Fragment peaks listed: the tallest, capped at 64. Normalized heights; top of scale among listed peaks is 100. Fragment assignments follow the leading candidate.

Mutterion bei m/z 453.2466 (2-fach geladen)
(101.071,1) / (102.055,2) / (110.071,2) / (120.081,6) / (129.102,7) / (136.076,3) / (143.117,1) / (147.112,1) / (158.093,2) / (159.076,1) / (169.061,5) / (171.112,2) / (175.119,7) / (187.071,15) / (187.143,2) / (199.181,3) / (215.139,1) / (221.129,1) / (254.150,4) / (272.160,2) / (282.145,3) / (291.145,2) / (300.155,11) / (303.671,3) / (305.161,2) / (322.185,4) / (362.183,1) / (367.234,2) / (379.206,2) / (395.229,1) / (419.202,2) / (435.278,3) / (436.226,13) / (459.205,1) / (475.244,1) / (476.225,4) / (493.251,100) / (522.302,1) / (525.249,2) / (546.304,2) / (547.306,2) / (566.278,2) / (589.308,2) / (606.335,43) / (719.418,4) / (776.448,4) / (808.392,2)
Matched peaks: 175.12 is y1; 322.19 is y2; 379.21 is y3; 436.23 is y4; 493.25 is y5; 606.34 is y6; 303.67 is y6++; 719.42 is y7; 776.45 is y8; 187.07 is b2; 300.16 is b3; 158.09 is y1-NH3; 305.16 is y2-NH3; 362.18 is y3-NH3; 419.20 is y4-NH3; 476.23 is y5-NH3; 589.31 is y6-NH3; 169.06 is b2-H2O; 282.15 is b3-H2O; 395.23 is b4-H2O; 102.06 is a1; 159.08 is a2; 272.16 is a3; 143.12 is internal GL-CO; 171.11 is internal GL; 120.08 is Imm-F
Peptide call: EGLLGGGFR
Estimated probability: 99%
PTMs: none; Precursor error: +2.2 ppm; Share of listed intensity explained: 84%; Bond coverage: 8 of 8; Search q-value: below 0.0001; From protein: RNA helicase (Amuc_0808, B2UQA6); Stretches of unproven order: none

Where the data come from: Species of origin: Akkermansia muciniphila ATCC BAA-835. Enzyme: trypsin. Acquisition: HCD on Orbitrap Exploris 480.